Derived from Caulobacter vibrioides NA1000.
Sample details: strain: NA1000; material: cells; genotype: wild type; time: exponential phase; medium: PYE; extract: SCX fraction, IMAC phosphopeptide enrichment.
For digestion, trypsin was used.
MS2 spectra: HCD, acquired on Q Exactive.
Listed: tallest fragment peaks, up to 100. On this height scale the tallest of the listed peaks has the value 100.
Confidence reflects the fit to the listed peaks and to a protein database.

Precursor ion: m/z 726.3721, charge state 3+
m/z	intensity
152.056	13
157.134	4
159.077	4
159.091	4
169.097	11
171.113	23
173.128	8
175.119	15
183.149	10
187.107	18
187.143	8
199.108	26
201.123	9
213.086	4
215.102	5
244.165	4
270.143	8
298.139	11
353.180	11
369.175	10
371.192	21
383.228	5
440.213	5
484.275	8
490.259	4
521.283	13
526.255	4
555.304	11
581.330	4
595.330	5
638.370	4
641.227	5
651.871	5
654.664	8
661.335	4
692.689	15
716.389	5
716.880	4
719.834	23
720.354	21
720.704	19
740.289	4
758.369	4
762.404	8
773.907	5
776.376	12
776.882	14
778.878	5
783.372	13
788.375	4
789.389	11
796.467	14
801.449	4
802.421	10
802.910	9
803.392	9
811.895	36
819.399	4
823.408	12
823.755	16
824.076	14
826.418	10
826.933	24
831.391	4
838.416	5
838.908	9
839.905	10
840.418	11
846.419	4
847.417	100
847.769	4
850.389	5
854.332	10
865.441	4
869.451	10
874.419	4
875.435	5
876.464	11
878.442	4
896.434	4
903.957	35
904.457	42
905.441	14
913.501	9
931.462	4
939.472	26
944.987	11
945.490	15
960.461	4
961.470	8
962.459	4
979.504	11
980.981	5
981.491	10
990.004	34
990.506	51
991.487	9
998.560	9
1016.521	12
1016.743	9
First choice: TPTAIAAIGEYAREPDRW(+31.99)K, 85%
Modifications: dioxidation on W18 | Molecular formula: C96H149N27O31 | Calculated mass: 2176.0913 Da | Explained intensity: 53% | Bond coverage: 10 of 18 | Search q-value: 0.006 | From protein: Zinc dependent phospholipase C/S1-P1 nuclease-family protein (CCNA_01183, A0A0H3C6P5) | Location: 52-70 | Organism: Caulobacter vibrioides | Neutral mass: 2176.094 Da | Residues the ladder does not order: E10-D16, R17-K19
Interpreted peaks:
159.09 Imm-W
171.11 a2+
199.11 b2+
213.09 internal PD
270.14 internal PTA
353.18 b4-H2O+
371.19 b4+
383.23 internal PTAI
484.28 b5+
521.28 y3+
555.30 b6+
692.69 y18+++
719.83 y11++
720.35 precursor-H2O+++
720.70 precursor-NH3+++
762.40 b15-H2O++
776.38 y12++
776.88 y12++ M+1
796.47 b9+
803.39 y13-NH3++
811.90 y13++
838.42 y14-H2O++
838.91 y14-NH3++
847.42 y14++
903.96 y15++
904.46 y15++ M+1
939.47 y16++
980.98 y17-H2O++
981.49 y17-NH3++
990.00 y17++
990.51 y17++ M+1